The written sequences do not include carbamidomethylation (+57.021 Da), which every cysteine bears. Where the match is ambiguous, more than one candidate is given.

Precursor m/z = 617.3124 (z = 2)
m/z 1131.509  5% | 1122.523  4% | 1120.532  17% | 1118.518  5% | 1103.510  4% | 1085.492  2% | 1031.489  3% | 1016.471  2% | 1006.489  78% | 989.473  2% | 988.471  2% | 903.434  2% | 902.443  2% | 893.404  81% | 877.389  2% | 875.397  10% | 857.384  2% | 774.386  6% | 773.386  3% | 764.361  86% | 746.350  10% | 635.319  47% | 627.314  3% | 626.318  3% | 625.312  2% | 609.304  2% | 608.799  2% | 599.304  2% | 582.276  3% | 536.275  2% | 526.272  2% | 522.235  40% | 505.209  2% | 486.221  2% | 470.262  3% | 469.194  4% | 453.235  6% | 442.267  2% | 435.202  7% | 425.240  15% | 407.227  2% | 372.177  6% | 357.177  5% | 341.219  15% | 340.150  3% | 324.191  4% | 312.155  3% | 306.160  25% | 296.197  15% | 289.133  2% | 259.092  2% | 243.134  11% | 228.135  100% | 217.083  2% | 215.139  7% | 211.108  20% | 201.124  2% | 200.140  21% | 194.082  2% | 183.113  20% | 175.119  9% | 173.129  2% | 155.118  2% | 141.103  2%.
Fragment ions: 175.119 y1 +R | 306.160 y2 +M | 435.202 y3 +E | 522.235 y4 +S | 635.319 y5 +L | 764.361 y6 +E | 893.404 y7 +E | 1006.489 y8 +L | 1120.532 y9 +N | 228.135 b2 +LN | 341.219 b3 +L | 470.262 b4 +E | 599.304 b5 +E | 289.133 y2-NH3 | 505.209 y4-NH3 | 746.350 y6-H2O | 875.397 y7-H2O | 988.471 y8-H2O | 1103.510 y9-NH3 | 211.108 b2-NH3 | 324.191 b3-NH3 | 453.235 b4-NH3 | 582.276 b5-NH3 | 200.140 a2 | 442.267 a4 | 608.799 p-NH3²⁺ | 173.129 internal LS-CO | 183.113 internal LS-H2O | 201.124 internal LS | 215.139 internal LE-CO | 217.083 internal SE | 243.134 internal LE | 259.092 internal EE | 357.177 internal NLE | 372.177 internal LEE | 486.221 internal NLEE | 609.304 p-NH3²⁺ iso1 | 989.473 y8-H2O iso1
Peptide matches:
1. LNLEELSEMR (0.99)
Modified residues: none | Elemental formula: C51H88N14O19S | Calculated monoisotopic mass: 1232.6071 Da | Mass error: +2.6 ppm | Explained intensity: 87% | Bonds covered: 9 of 9 | Protein's organism: Homo sapiens | Precursor neutral mass: 1232.610 Da | Order taken from the database: none

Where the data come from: Biological source: Homo sapiens. Fragment ions were generated by HCD.